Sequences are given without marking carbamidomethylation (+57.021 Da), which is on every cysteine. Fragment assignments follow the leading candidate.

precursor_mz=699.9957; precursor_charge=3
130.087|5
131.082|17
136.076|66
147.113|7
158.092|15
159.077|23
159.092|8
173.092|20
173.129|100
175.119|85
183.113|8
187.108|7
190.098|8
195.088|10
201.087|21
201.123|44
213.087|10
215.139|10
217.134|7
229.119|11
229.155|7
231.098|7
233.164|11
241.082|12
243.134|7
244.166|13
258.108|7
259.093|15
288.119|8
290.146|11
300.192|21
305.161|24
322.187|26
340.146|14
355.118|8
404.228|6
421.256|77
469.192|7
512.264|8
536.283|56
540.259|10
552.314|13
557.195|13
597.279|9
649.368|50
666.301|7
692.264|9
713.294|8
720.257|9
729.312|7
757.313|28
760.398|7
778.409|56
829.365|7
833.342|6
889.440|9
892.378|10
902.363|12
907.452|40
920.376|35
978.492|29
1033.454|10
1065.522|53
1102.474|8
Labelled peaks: 175.12 = y1; 322.19 = y2; 421.26 = y3; 536.28 = y4; 649.37 = y5; 778.41 = y6; 907.45 = y7; 978.49 = y8; 1065.52 = y9; 201.12 = b2; 540.26 = b5; 597.28 = b6; 757.31 = b7; 920.38 = b8; 1033.45 = b9; 158.09 = y1-17; 305.16 = y2-17; 404.23 = y3-17; 760.40 = y6-18; 889.44 = y7-18; 183.11 = b2-18; 902.36 = b8-18; 1102.47 = b10-18; 173.13 = a2; 512.26 = a5; 729.31 = a7; 892.38 = a8; 131.08 = SA-28 internal; 159.08 = SA internal; 173.09 = AE-28 internal; 195.09 = HG internal; 201.09 = AE internal; 215.14 = EL-28 internal; 229.12 = LD internal; 231.10 = EE-28 internal; 241.08 = EE-18 internal; 243.13 = EL internal; 259.09 = EE internal; 288.12 = SAE internal; 340.15 = MAH internal; 355.12 = HGC internal; 136.08 = imm. Y
Hits:
1. TVMAHGCYLSAEELDVFR [99%]
Chemical formula: C91H140N24O29S2; Precursor mass error: -0.3 ppm; Explained intensity: 84%; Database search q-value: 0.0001; Precursor neutral mass: 2096.965 Da; Residues whose order the peaks leave open: T1-V2, M3-H5

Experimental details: Sampled organism(s): Equus caballus. Experimental condition: material: synovial fluid; health: healthy; collection: post mortem, abattoir; extract: ProteoMiner low-abundance protein enrichment, on-bead tryptic digest. enzyme=trypsin. The instrument used was Q Exactive.